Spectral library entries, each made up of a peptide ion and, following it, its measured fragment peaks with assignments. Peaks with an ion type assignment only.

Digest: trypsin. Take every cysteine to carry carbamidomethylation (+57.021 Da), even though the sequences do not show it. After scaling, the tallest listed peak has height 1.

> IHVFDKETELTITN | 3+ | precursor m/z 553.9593
120.081  0.35 = immonium F, 133.061  1.00 = y1
187.144  0.17 = internal LT-CO, 197.128  0.08 = internal LT-H2O
215.139  0.18 = internal LT, 216.099  0.10 = y2-H2O
217.082  0.22 = y2-NH3, 223.155  0.09 = a2
231.096  0.07 = internal ET, 234.106  0.35 = y2
251.150  0.54 = b2, 350.219  0.27 = b3
550.273  0.04 = b9²⁺, 612.313  0.09 = b5
648.332  0.17 = b11-H2O²⁺, 657.337  0.12 = b11²⁺
1313.680  0.06 = b11
Confidence: 99%

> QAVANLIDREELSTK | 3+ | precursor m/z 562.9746
129.102  0.88 = y1-H2O, 130.086  0.32 = y1-NH3
147.112  0.56 = y1, 182.092  0.17 = b2-H2O
282.144  0.26 = b3-NH3, 299.170  0.14 = b3
489.247  0.13 = y8²⁺, 545.787  0.14 = y9²⁺
556.967  1.00 = prec-H2O³⁺, 602.332  0.27 = y10²⁺
611.310  0.17 = b11-H2O²⁺, 659.355  0.39 = y11²⁺
694.871  0.79 = y12²⁺, 711.373  0.13 = b13-H2O²⁺
744.402  0.62 = y13²⁺, 779.922  0.12 = y14²⁺
Confidence: 99%